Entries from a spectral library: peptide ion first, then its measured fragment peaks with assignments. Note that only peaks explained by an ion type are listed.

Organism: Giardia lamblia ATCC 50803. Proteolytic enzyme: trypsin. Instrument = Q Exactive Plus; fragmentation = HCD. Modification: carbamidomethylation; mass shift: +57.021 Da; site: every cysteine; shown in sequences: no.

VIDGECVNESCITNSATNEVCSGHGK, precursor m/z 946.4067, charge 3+
204.134 | 543 y_2
213.160 | 998 b_2
215.139 | 739 internal IT
302.098 | 839 internal DGE
328.187 | 645 b_3
398.214 | 407 y_4
485.244 | 826 y_5
645.276 | 614 y_6
731.325 | 508 y_14²⁺
744.344 | 648 y_7
987.429 | 531 y_9
1032.936 | 865 y_19²⁺
1088.476 | 929 y_10
1159.516 | 521 y_11
1246.545 | 629 y_12
1358.577 | 399 b_12-H2O
1359.586 | 498 b_12-H2O iso1
1360.592 | 758 y_13
1459.627 | 547 b_13-H2O
1461.634 | 1000 y_14
ID confidence: very high, 99%

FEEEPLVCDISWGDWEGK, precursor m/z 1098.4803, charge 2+
183.149 | 100 internal PL-CO
204.134 | 399 y_2
211.144 | 387 internal PL
241.080 | 68 internal EE-H2O
249.123 | 463 a_2
259.092 | 466 internal EE
277.118 | 943 b_2
310.211 | 104 internal PLV
315.165 | 82 y_3-H2O
333.176 | 118 y_3
388.136 | 113 internal EEE
406.160 | 509 b_3
517.195 | 67 b_4-H2O
519.257 | 290 y_4
535.203 | 417 b_4
585.270 | 284 internal PLVCD
632.254 | 67 b_5
634.288 | 203 y_5
691.301 | 519 y_6
745.343 | 96 b_6
831.381 | 390 y_14²⁺
844.411 | 195 b_7
877.387 | 375 y_7
964.418 | 583 y_8
1077.498 | 381 y_9
1192.526 | 202 y_10
1352.561 | 1000 y_11
1451.628 | 386 y_12
1661.755 | 914 y_14
ID confidence: very high, 99%